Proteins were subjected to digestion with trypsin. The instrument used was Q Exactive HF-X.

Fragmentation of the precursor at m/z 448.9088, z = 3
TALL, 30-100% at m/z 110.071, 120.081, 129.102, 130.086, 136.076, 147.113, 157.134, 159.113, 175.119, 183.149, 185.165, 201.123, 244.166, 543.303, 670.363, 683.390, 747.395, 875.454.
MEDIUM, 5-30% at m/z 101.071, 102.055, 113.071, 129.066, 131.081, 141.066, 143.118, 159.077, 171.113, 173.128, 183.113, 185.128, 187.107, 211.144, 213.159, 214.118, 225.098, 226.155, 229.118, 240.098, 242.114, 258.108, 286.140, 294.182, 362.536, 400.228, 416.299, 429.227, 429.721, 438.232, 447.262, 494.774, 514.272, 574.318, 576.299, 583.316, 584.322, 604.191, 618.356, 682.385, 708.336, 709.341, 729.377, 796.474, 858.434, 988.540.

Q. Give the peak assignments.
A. 147.113 (y1), 416.299 (y3), 618.356 (y5), 747.395 (y6), 875.454 (y7), 438.232 (y7²⁺), 988.540 (y8), 494.774 (y8²⁺), 543.303 (y9²⁺), 362.536 (y9³⁺), 159.077 (b2), 129.102 (y1-H2O), 130.086 (y1-NH3), 858.434 (y7-NH3), 429.227 (y7-H2O²⁺), 429.721 (y7-NH3²⁺), 141.066 (b2-H2O), 242.114 (b3-H2O), 131.081 (a2), 101.071 (imm Q), 102.055 (imm E)

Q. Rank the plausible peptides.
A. {"GTTPLQESDRIK": "secure"}